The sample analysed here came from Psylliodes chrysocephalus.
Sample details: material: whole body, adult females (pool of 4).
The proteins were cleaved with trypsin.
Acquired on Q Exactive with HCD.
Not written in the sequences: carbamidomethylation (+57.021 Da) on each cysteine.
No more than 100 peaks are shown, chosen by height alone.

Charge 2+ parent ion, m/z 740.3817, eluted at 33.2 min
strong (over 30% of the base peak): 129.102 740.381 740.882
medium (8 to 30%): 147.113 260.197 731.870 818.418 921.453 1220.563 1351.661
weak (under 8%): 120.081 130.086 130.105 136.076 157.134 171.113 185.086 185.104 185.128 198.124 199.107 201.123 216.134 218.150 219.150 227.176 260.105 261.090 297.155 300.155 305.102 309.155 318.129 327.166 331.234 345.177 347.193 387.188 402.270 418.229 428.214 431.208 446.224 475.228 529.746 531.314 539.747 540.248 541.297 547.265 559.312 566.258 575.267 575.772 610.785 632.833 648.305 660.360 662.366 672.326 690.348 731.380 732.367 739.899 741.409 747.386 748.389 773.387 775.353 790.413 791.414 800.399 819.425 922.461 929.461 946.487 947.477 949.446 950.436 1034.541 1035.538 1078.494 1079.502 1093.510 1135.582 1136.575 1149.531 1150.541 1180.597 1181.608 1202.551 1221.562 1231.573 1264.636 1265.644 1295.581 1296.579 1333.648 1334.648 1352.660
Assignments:
| m/z | ion |
|---|---|
| 129.102 | y1-H2O |
| 130.086 | y1-NH3 |
| 130.105 | y1-H2O iso1 |
| 147.113 | y1 |
| 157.134 | int(AI-CO) |
| 185.128 | int(AI) |
| 198.124 | b2-H2O |
| 199.107 | b2-NH3 |
| 216.134 | b2 |
| 260.105 | int(MQ) |
| 260.197 | y2 |
| 261.090 | int(ME) |
| 318.129 | int(SET) |
| 327.166 | b3-H2O |
| 331.234 | y3 |
| 345.177 | b3 |
| 402.270 | y4 |
| 418.229 | a4 |
| 428.214 | b4-H2O |
| 446.224 | b4 |
| 475.228 | b8++ |
| 531.314 | y5 |
| 539.747 | b9++ |
| 540.248 | b9++ iso1 |
| 541.297 | b5-H2O |
| 559.312 | b5 |
| 566.258 | b10-H2O++ |
| 575.267 | b10++ |
| 575.772 | b10++ iso1 |
| 610.785 | b11++ |
| 690.348 | b6 |
| 731.380 | precursor-H2O++ |
| 731.870 | precursor-NH3++ |
| 732.367 | precursor-NH3++ iso1 |
| 740.381 | precursor++ |
| 740.882 | precursor++ iso1 |
| 773.387 | y7-NH3 |
| 790.413 | y7 |
| 791.414 | y7 iso1 |
| 800.399 | b7-H2O |
| 921.453 | y8 |
| 922.461 | y8 iso1 |
| 949.446 | b8 |
| 1034.541 | y9 |
| 1035.538 | y9 iso1 |
| 1078.494 | b9 |
| 1079.502 | b9 iso1 |
| 1135.582 | y10 |
| 1136.575 | y10 iso1 |
| 1149.531 | b10 |
| 1150.541 | b10 iso1 |
| 1202.551 | b11-H2O |
| 1220.563 | b11 |
| 1221.562 | b11 iso1 |
| 1264.636 | y11 |
| 1265.644 | y11 iso1 |
| 1333.648 | b12 |
| 1334.648 | b12 iso1 |
| 1351.661 | y12 |
| 1352.660 | y12 iso1 |
What it could be:
  KSETLMQMEAAIK, probability 0.99
Molecular formula: C62H110N16O21S2
Explained intensity: 85%
Bonds covered: 11 of 12
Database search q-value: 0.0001
Taxon: Psylliodes chrysocephalus
Observed mass: 1478.749 Da